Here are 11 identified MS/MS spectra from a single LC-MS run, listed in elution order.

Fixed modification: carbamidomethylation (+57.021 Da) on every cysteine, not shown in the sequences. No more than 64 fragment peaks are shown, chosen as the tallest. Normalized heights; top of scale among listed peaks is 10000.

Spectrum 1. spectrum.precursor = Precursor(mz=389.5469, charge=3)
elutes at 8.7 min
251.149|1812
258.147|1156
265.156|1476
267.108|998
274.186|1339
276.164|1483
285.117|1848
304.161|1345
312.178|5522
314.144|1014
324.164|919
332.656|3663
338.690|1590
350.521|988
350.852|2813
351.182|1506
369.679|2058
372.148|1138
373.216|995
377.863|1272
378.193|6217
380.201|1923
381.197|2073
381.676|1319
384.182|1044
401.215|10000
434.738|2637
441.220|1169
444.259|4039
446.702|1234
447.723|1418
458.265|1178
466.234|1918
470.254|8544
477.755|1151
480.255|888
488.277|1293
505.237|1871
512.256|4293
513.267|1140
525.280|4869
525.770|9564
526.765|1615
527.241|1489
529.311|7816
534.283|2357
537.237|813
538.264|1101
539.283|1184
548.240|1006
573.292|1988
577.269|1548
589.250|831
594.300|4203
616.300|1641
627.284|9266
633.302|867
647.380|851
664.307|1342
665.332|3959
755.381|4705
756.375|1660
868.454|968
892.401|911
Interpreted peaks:
| m/z | ion |
|---|---|
| 312.178 | y2 |
| 441.220 | y3 |
| 512.256 | y4 |
| 627.284 | y5 |
| 314.144 | y5(2+) |
| 755.381 | y6 |
| 378.193 | y6(2+) |
| 434.738 | y7(2+) |
| 470.254 | y8(2+) |
| 534.283 | y9(2+) |
| 369.679 | y6-NH3(2+) |
| 525.280 | y9-H2O(2+) |
| 525.770 | y9-NH3(2+) |
| 267.108 | EH internal |
Sequence: VQALKDAEHR, probability 0.99
Mass error: -1.3 ppm
Measured neutral mass: 1165.619 Da

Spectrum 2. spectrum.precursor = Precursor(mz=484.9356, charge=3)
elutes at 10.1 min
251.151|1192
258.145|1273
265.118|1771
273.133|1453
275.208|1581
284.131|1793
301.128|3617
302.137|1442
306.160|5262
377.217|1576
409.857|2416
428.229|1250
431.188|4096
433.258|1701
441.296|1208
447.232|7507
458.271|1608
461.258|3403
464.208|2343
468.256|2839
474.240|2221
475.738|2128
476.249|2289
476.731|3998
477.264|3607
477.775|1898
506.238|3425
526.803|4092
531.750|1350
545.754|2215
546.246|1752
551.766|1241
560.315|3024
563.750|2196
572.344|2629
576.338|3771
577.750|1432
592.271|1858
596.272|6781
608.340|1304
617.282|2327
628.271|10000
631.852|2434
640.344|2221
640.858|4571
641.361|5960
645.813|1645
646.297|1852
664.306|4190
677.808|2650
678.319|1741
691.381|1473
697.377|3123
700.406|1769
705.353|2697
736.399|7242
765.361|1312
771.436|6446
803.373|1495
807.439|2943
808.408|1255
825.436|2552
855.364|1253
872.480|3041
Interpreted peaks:
| m/z | ion |
|---|---|
| 447.232 | y4 |
| 560.315 | y5 |
| 697.377 | y6 |
| 825.436 | y7 |
| 477.264 | y8(2+) |
| 526.803 | y9(2+) |
| 576.338 | y10(2+) |
| 640.858 | y11(2+) |
| 691.381 | y12(2+) |
| 461.258 | y12(3+) |
| 302.137 | b3 |
| 808.408 | y7-NH3 |
| 631.852 | y11-H2O(2+) |
| 641.361 | y11(2+) iso1 |
Sequence: ATEVVKQHISANR, probability 0.99
Mass error: +0.3 ppm
Measured neutral mass: 1451.785 Da

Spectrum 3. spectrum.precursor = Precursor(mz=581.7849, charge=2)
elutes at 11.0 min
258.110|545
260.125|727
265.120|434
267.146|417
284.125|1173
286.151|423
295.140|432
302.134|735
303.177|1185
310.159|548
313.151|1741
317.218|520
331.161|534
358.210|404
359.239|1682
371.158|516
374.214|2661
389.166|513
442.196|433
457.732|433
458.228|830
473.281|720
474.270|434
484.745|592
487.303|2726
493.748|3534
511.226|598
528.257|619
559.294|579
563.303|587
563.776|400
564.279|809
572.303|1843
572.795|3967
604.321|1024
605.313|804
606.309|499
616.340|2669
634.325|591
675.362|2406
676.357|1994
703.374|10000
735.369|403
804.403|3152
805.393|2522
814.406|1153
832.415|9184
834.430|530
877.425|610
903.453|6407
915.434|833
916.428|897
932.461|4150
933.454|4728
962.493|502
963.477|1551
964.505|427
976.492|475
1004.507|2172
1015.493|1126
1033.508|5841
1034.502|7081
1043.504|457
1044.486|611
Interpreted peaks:
| m/z | ion |
|---|---|
| 303.177 | y2 |
| 374.214 | y3 |
| 487.303 | y4 |
| 616.340 | y5 |
| 703.374 | y6 |
| 832.415 | y7 |
| 903.453 | y8 |
| 1004.507 | y9 |
| 260.125 | b3 |
| 331.161 | b4 |
| 286.151 | y2-NH3 |
| 814.406 | y7-H2O |
| 493.748 | y9-H2O(2+) |
| 313.151 | b4-H2O |
| 442.196 | b5-H2O |
| 284.125 | TAE-H2O internal |
| 302.134 | TAE internal |
| 389.166 | STAE internal |
Sequence: ASTAESELAQR, probability 0.90
Mass error: -6.3 ppm
Measured neutral mass: 1161.555 Da
Another precursor seems to contribute: KTQEAMNAIR (2+, m/z 581.31): b3 358.210, y3 359.239, y4 473.281, y5 604.321, y6 675.362, y7 804.403, y8 932.461, y9 1033.508

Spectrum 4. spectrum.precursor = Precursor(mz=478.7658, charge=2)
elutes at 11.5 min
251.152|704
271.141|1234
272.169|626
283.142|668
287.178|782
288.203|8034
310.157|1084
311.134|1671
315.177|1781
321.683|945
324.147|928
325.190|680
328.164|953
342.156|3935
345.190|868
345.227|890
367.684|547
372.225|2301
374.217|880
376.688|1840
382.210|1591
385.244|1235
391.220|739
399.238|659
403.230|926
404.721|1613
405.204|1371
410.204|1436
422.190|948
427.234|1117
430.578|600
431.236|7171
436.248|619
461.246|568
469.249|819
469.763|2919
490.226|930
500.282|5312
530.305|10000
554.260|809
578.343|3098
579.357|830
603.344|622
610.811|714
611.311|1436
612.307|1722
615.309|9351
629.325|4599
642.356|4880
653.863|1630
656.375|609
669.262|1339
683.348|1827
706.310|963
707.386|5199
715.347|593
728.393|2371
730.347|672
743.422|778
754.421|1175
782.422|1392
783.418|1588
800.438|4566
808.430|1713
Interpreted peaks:
| m/z | ion |
|---|---|
| 374.217 | y4 |
| 431.236 | y5 |
| 530.305 | y6 |
| 743.422 | y8 |
| 800.438 | y9 |
| 328.164 | b4 |
| 427.234 | b5 |
| 782.422 | b10 |
| 783.418 | y9-NH3 |
| 310.157 | b4-H2O |
| 311.134 | b4-NH3 |
| 410.204 | b5-NH3 |
| 399.238 | a5 |
| 754.421 | a10 |
| 469.763 | parent-H2O(2+) |
| 271.141 | VGN internal |
Sequence: GVGNVVGGAAR, probability 0.99
Mass error: -3.0 ppm
Measured neutral mass: 955.517 Da

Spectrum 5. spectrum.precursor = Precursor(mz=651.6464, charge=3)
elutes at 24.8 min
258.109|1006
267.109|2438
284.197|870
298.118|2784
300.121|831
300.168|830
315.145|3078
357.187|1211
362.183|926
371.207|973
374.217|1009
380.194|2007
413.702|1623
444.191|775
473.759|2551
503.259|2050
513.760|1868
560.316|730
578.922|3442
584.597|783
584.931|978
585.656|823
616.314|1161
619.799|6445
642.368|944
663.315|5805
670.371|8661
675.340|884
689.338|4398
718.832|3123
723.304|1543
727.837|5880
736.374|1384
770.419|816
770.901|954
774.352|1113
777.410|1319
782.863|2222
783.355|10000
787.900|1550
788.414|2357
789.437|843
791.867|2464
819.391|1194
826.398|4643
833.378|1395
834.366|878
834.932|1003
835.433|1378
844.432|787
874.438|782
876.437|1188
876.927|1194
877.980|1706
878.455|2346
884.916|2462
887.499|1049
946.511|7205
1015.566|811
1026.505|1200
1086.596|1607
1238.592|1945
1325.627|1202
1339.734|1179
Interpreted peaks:
| m/z | ion |
|---|---|
| 374.217 | y3 |
| 503.259 | y4 |
| 689.338 | y5 |
| 826.398 | y6 |
| 413.702 | y6(2+) |
| 1026.505 | y8 |
| 513.760 | y8(2+) |
| 1238.592 | y10 |
| 619.799 | y10(2+) |
| 1325.627 | y11 |
| 663.315 | y11(2+) |
| 727.837 | y12(2+) |
| 791.867 | y13(2+) |
| 371.207 | b3 |
| 357.187 | y3-NH3 |
| 718.832 | y12-H2O(2+) |
| 782.863 | y13-H2O(2+) |
| 783.355 | y13-NH3(2+) |
| 258.109 | QE internal |
| 300.121 | SPD internal |
| 315.145 | WQ internal |
| 444.191 | WQE internal |
Sequence: ALWQESPDSLHWEQAR, probability 0.99
Mass error: -0.2 ppm
Measured neutral mass: 1951.917 Da

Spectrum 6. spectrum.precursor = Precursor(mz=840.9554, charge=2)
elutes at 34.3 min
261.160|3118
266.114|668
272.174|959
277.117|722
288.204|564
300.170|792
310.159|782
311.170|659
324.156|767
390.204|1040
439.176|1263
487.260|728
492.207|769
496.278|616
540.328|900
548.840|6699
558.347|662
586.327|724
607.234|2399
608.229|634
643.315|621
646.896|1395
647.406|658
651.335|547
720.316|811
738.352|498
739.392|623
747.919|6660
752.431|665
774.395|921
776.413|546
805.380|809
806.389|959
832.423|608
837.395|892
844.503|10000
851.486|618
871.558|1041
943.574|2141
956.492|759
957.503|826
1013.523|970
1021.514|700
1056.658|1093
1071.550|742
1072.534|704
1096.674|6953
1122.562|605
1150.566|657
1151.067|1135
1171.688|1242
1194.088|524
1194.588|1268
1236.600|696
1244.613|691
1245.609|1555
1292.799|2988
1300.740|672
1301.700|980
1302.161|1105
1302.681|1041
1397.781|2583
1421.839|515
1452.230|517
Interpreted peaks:
| m/z | ion |
|---|---|
| 288.204 | y2 |
| 844.503 | y7 |
| 943.574 | y8 |
| 1056.658 | y9 |
| 1171.688 | y10 |
| 1300.740 | y11 |
| 1397.781 | y12 |
| 747.919 | y13(2+) |
| 837.395 | b8 |
| 266.114 | b3-H2O |
| 492.207 | b5-H2O |
| 607.234 | b6-H2O |
| 720.316 | b7-H2O |
| 324.156 | PPE internal |
| 651.335 | PPEDLV internal |
Sequence: EGPPEDLVPQFALIR, probability 0.90
Mass error: +4.7 ppm
Measured neutral mass: 1679.896 Da

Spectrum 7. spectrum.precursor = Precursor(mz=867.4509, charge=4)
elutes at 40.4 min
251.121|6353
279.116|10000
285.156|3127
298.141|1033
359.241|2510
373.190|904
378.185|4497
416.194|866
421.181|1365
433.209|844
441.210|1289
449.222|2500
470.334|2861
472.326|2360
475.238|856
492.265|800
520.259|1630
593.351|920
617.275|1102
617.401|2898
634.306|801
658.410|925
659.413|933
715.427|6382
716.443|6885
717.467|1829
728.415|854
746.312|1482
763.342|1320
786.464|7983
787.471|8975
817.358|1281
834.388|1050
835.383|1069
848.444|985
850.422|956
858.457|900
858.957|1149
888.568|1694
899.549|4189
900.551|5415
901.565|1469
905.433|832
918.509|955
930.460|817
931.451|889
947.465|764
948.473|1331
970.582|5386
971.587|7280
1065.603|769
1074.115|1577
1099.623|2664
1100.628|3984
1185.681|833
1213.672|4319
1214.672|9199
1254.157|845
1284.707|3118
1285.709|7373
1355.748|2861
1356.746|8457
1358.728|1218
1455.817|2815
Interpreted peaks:
| m/z | ion |
|---|---|
| 470.334 | y4 |
| 617.401 | y5 |
| 888.568 | y8 |
| 1185.681 | y11 |
| 593.351 | y11(2+) |
| 918.509 | y17(2+) |
| 1074.115 | y20(2+) |
| 285.156 | b3 |
| 416.194 | b4 |
| 1065.603 | y20-NH3(2+) |
Sequence: GNLMGFDLIDDEPTLPLHTTTPAETAVFPIIK, probability 0.90
Mass error: +0.1 ppm
Measured neutral mass: 3465.774 Da
Another precursor seems to contribute: FMVAANEAIAGWLLAR (2+, m/z 866.96): b2 279.116, y3 359.241, b3 378.185, b4 449.222, y4 472.326, b5 520.259, b6 634.306, y6 715.427, b7 763.342, y7 786.464, y8 899.549, b9 947.465, y9 970.582, y10 1099.623, y11 1213.672, y12 1284.707, y13 1355.748

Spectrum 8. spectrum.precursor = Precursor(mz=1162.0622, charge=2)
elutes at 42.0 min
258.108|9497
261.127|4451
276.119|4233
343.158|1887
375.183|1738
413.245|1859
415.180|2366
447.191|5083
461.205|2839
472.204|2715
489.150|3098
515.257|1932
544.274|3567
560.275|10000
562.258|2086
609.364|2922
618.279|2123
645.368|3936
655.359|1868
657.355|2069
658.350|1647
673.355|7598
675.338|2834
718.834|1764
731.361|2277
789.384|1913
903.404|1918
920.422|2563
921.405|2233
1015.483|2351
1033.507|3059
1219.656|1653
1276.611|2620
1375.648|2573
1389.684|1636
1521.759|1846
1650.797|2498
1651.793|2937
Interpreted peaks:
| m/z | ion |
|---|---|
| 276.119 | y2 |
| 375.183 | y3 |
| 618.279 | y6 |
| 731.361 | y7 |
| 1650.797 | y15 |
| 261.127 | b2 |
| 447.191 | b4 |
| 560.275 | b5 |
| 673.355 | b6 |
| 258.108 | y2-H2O |
| 609.364 | b6-CH4SO |
| 655.359 | b6-H2O |
| 645.368 | a6 |
| 415.180 | GEVE internal |
| 461.205 | PTFD internal |
| 675.338 | PTFDTI internal |
| 1651.793 | y15 iso1 |
Sequence: M(+15.99)LADLIPTFDTINMIGGEVEQ, probability 0.90
Mass error: -1.1 ppm
Measured neutral mass: 2322.110 Da

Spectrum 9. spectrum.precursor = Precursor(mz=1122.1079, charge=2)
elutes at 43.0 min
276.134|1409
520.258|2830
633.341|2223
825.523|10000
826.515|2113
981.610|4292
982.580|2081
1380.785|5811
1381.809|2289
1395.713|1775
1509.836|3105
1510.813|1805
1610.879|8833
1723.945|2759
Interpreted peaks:
| m/z | ion |
|---|---|
| 825.523 | y7 |
| 981.610 | y9 |
| 1380.785 | y13 |
| 1509.836 | y14 |
| 1610.879 | y15 |
| 1723.945 | y16 |
| 276.134 | b3 |
| 520.258 | b5 |
| 633.341 | b6 |
Sequence: FGAMLITEGNDIGVPLDLVLR, probability 0.90
Mass error: -0.8 ppm
Measured neutral mass: 2242.201 Da

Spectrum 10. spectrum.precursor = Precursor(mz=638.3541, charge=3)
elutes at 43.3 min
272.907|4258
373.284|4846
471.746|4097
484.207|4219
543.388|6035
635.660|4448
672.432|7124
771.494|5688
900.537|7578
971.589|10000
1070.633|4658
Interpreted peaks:
| m/z | ion |
|---|---|
| 373.284 | y3 |
| 543.388 | y5 |
| 672.432 | y6 |
| 771.494 | y7 |
| 900.537 | y8 |
| 971.589 | y9 |
| 1070.633 | y10 |
Sequence: ILDEDGTVVAEVEGLLLK, probability 0.90
Mass error: -0.0 ppm
Measured neutral mass: 1912.040 Da

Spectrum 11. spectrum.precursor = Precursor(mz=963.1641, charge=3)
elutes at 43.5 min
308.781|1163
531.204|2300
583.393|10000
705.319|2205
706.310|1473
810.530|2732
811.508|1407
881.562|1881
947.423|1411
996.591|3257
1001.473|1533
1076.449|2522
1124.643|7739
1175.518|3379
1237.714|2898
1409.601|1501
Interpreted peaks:
| m/z | ion |
|---|---|
| 583.393 | y5 |
| 810.530 | y7 |
| 881.562 | y8 |
| 996.591 | y9 |
| 1124.643 | y10 |
| 1237.714 | y11 |
| 531.204 | b6 |
| 947.423 | b10 |
| 1076.449 | b11 |
| 1175.518 | b12 |
| 1409.601 | b14 |
Sequence: AGSAEDPFTAEVYAQLLQDANIPVLVR, probability 0.90
Mass error: -2.0 ppm
Measured neutral mass: 2886.470 Da

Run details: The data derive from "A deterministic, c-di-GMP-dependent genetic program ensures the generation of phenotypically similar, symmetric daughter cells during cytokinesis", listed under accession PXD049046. The sample is from Myxococcus xanthus. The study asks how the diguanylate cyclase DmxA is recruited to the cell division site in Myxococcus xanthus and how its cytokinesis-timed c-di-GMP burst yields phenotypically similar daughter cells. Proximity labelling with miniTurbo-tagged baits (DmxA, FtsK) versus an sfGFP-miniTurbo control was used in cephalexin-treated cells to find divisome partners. Experimental condition: material: cells; treatment: biotin 100 µM and cephalexin 35 µg/ml; time: 4 h; medium: 1% CTT liquid medium; extract: streptavidin enrichment of biotinylated proteins, on-bead tryptic digest. The proteins underwent trypsin digestion. MS/MS on Orbitrap Exploris 480, fragmentation by HCD.